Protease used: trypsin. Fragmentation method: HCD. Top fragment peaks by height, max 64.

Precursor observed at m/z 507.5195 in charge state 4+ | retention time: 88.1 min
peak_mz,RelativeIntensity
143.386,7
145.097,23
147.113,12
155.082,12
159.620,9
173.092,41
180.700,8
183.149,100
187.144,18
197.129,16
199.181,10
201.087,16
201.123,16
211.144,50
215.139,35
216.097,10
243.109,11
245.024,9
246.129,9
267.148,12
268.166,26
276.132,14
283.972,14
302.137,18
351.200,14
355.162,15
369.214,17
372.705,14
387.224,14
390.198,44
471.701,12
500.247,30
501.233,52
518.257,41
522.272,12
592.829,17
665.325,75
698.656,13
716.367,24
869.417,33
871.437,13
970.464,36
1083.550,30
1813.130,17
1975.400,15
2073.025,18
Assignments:
- 147.113: y1+ +K
- 390.198: y3+ +NE
- 518.257: y4+ +Q
- 665.325: y5+ +F
- 869.417: y7+ +GF
- 970.464: y8+ +T
- 1083.550: y9+ +L
- 871.437: y15++
- 173.092: b2+ +AT
- 387.224: b4+ +IT
- 500.247: y4-H2O+
- 501.233: y4-NH3+
- 155.082: b2-H2O+
- 268.166: b3-H2O+
- 369.214: b4-H2O+
- 716.367: b7-H2O+
- 145.097: a2+
- 183.149: int(PI-CO)
- 187.144: int(TI-CO)
- 197.129: int(TI-H2O)
- 201.087: int(AE)
- 211.144: int(PI)
- 215.139: int(TI)
- 243.109: int(QN)
- 302.137: int(TAE)
Peptide call: ATITAEFPILTGFFQNEK
Match confidence: almost certain, 99%
Could also be: none
Modifications: none
Monoisotopic mass: 2026.0411 Da
Matched intensity: 75%
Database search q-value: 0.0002